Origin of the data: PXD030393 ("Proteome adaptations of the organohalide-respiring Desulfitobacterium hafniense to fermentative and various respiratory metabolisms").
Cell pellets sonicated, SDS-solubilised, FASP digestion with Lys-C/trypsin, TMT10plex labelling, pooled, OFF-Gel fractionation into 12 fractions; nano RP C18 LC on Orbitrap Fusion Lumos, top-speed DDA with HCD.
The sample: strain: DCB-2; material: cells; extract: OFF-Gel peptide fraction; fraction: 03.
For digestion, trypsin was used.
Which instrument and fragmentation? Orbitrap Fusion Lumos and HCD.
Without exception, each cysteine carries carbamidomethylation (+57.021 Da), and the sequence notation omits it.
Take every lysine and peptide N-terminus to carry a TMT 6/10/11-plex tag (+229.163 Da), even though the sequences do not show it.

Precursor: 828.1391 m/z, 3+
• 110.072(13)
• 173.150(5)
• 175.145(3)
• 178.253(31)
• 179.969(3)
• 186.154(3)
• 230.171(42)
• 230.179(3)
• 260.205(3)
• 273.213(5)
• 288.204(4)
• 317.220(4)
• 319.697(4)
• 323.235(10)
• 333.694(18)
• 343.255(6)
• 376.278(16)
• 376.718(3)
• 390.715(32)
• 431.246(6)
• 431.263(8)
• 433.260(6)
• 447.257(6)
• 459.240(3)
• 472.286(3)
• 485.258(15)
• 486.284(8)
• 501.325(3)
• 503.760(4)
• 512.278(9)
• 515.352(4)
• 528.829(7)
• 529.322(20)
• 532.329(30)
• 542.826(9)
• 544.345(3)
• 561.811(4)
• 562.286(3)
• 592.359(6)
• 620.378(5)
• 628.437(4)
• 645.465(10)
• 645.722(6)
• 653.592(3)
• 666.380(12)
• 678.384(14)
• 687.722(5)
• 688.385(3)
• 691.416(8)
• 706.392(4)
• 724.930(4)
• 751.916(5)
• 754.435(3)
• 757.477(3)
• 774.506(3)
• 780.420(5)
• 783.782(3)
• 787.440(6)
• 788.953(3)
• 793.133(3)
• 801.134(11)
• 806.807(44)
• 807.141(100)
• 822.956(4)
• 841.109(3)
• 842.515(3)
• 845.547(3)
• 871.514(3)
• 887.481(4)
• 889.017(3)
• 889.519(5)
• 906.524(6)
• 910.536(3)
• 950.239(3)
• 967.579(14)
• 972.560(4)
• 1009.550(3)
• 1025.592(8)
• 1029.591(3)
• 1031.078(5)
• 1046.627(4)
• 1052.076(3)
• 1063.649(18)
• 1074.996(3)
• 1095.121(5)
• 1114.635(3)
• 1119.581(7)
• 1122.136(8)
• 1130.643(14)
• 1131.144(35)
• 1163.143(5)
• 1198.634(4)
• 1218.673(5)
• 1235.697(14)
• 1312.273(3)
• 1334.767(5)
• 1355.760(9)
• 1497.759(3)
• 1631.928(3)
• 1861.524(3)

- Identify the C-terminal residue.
  Lysine (K)

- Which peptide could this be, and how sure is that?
  GM(ox)DKELVGDFAAEIRK (very high)

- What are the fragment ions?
  parent-CH4SO^3+ iso1	807.141
parent-CH4SO^3+	806.807
tag ion	230.171
y7^2+	532.329
y7	1063.649
y1	376.278
b3-CH4SO	485.258
y9	1235.697
b6-H2O	1130.643
y13^2+	967.579
y3	645.465
y3^2+	323.235
b9-CH4SO	1355.760
b4	906.524
y10	1334.767
y9-NH3	1218.673
y2-NH3	515.352
y3-NH3	628.437
y7-NH3	1046.627
y12^2+	788.953
y5	845.547
y4	774.506
y4-NH3	757.477
b4-CH4SO	842.515